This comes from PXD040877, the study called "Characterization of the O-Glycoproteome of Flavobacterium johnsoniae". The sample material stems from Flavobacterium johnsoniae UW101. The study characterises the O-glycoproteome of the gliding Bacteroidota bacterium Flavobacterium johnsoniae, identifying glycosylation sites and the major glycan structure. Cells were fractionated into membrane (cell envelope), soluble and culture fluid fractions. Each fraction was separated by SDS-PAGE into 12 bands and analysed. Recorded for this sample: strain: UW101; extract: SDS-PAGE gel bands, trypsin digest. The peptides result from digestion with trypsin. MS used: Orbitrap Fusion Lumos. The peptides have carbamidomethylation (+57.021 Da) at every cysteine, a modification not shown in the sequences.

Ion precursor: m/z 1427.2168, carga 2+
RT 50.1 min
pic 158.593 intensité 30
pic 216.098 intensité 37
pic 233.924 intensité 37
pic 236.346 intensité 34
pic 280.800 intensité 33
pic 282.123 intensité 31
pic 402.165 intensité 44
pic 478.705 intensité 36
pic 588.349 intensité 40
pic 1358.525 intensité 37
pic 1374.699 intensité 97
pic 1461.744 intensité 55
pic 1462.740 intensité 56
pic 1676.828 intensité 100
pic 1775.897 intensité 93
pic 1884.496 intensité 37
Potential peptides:
1) NTADFTTTILVSQSPEEVFNAVTNVR	0.90
Mass error: -0.1 ppm | Matched intensity: 66% | Protein: Activator of Hsp90 ATPase homologue 1/2-like C-terminal domain-containing protein (Fjoh_4690, A5FAT8)
Assigned peaks:
  216.10 b2
  402.17 b4
  588.35 y5
  1374.70 y12
  1461.74 y13
  1462.74 y13 M+1
  1676.83 y15
  1775.90 y16